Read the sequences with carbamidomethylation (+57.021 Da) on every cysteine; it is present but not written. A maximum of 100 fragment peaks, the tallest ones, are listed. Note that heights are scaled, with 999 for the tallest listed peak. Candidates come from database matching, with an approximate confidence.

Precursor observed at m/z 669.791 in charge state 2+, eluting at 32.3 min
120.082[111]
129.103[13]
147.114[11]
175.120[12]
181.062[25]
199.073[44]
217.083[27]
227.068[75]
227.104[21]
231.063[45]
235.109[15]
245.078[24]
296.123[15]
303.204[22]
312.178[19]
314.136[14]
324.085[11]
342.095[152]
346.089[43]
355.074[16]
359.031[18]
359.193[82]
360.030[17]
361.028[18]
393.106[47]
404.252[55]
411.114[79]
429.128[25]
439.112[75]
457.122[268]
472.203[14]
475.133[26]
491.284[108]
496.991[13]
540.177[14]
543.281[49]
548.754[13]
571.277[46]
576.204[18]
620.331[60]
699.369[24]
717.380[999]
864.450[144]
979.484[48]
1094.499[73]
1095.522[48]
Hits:
1. EDDDFPESTGVK | 99%
Backbone bonds with an ion: 9 of 11 | Species: Homo sapiens | Observed mass: 1337.567 Da
Identified fragments: y7 717.380, b4-18 457.122, b3-18 342.095, y8 864.450, imm(F) 120.082, y5 491.284, y7^2+ 359.193, b2-18 227.068, y10 1094.499, y6 620.331, y4 404.252, y9 979.484, int(PESTGV) 571.277, int(DD) 231.063, int(DDD) 346.089, a2 217.083, b4 475.133, b2 245.078, y7-18 699.369, y3 303.204, int(PE) 227.104, int(PES-18) 296.123, int(PES) 314.136, int(PESTG) 472.203, y1-18 129.103, y1 147.114

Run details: The material is from Homo sapiens. Ions fragmented via HCD.